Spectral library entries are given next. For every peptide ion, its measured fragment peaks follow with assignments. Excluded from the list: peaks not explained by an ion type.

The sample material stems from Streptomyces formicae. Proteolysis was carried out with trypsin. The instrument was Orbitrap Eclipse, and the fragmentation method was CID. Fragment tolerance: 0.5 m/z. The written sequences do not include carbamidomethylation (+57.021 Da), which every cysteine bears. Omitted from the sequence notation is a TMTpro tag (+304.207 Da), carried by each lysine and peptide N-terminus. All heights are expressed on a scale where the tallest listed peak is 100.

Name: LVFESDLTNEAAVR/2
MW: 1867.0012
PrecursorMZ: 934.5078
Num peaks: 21
390.28 14 a1
418.32 43 b1
517.40 44 b2
664.34 9 b3
760.52 10 y7
793.48 35 b4
873.42 75 y8
880.53 16 b5
925.52 16 prec-H2O²⁺
988.57 10 y9
995.56 57 b6
996.45 17 b6 iso1
1075.58 41 y10
1108.65 9 b7
1204.58 37 y11
1351.67 83 y12
1352.65 16 y12 iso1
1450.75 100 y13
1451.77 18 y13 iso1
1452.76 18 b10
1693.86 18 b13
Est. probability: 0.99

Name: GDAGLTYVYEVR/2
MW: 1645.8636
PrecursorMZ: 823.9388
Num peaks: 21
274.16 14 y2
477.32 53 b2
548.27 12 b3 or y4-H2O
566.34 7 y4
605.31 8 b4
718.42 16 b5
814.93 27 prec-H2O²⁺
929.53 13 y7
964.53 8 b7-H2O
982.57 13 b7
1042.59 11 y8
1081.60 31 b8
1099.60 21 y9
1170.64 100 y10
1171.61 20 y10 iso1
1244.63 15 b9
1285.57 9 y11
1373.74 54 b10
1374.77 6 b10 iso1
1472.81 19 b11
1473.90 7 b11 iso1
Est. probability: 0.99

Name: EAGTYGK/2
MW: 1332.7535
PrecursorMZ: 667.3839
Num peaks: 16
406.24 9 a1
434.27 53 b1
451.34 14 y1
505.35 27 b2
508.37 40 y2
562.33 16 b3
635.46 19 a4
645.43 20 b4-H2O
658.44 100 prec-H2O²⁺
671.47 12 y3
772.53 12 y4
808.39 8 b5-H2O
826.46 29 b5
829.54 35 y5
900.51 80 y6
901.51 11 y6 iso1
Est. probability: 0.99